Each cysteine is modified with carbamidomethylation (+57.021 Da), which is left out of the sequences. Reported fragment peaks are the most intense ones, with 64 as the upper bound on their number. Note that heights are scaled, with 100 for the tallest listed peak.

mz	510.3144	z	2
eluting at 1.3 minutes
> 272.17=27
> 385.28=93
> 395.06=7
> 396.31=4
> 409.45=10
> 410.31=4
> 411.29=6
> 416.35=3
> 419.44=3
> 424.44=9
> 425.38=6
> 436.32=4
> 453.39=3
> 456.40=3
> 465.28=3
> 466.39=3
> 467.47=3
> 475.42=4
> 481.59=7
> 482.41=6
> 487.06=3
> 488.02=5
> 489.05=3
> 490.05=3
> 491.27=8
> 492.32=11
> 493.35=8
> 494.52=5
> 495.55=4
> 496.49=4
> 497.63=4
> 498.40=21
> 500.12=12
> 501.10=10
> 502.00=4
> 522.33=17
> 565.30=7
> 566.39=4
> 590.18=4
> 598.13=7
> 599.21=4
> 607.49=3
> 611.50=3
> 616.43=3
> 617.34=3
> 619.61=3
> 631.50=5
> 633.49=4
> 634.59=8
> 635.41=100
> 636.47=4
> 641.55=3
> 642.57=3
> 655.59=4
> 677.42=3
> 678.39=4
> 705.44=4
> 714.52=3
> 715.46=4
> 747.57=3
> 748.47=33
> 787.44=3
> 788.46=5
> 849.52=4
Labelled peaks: 272.17: y2, 385.28: y3, 498.40: y4, 611.50: y5, 522.33: b5, 635.41: b6, 748.47: b7, 636.47: b6 13C
Sequence: (pyro)-QSPLLLIPR (99%)
Chemical formula: C48H82N12O12; Error: -3.2 ppm; Explained intensity: 53%; Backbone bonds with an ion: 4 of 8; Precursor neutral mass: 1018.614 Da

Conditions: Digested with trypsin. The spectra were recorded on LTQ Orbitrap Velos. Low-resolution MS/MS; allow 0.5 m/z on fragment masses.